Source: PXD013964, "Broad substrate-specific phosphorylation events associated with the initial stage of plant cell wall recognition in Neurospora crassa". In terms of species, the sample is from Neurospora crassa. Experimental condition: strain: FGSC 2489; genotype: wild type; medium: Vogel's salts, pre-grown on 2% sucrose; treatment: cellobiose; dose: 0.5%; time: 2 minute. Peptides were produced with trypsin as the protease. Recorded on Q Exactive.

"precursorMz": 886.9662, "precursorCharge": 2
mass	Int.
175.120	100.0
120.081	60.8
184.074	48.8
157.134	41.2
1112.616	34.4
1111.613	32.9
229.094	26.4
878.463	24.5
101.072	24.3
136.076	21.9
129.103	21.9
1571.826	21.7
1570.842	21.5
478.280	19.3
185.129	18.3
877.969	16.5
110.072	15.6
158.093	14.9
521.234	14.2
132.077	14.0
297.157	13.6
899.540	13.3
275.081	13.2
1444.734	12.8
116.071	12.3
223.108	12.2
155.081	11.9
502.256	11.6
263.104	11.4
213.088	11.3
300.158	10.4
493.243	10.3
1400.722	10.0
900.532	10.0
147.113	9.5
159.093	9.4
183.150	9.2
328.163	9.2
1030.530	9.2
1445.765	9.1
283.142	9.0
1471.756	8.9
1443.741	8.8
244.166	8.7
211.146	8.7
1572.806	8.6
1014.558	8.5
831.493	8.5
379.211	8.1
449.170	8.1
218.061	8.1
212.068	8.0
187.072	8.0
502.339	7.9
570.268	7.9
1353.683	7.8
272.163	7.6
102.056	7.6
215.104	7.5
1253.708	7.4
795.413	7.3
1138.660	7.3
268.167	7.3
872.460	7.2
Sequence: AIQGENIIYALSGFVR plus a sodium ion in place of a proton (+21.982 Da), site not determined
Estimated confidence: 35%
Other contenders: FDVDALPDLAQELGIR via the M+1 peak [15%]; none of these [50%]
Neutral mass: 1771.918 Da
Fragment ions for the leading candidate:
ion	m/z
immonium Q	101.072
immonium F	120.081
immonium Y	136.076
a2	157.134
y1-NH3	158.093
y1	175.120
b2	185.129
internal-ALS	272.163
y4	478.280
a5	493.243
b5	521.234
p-H2O++	877.969
p-NH3++	878.463
y10	1138.660
y13-NH3	1443.741
y13-NH3 iso1	1444.734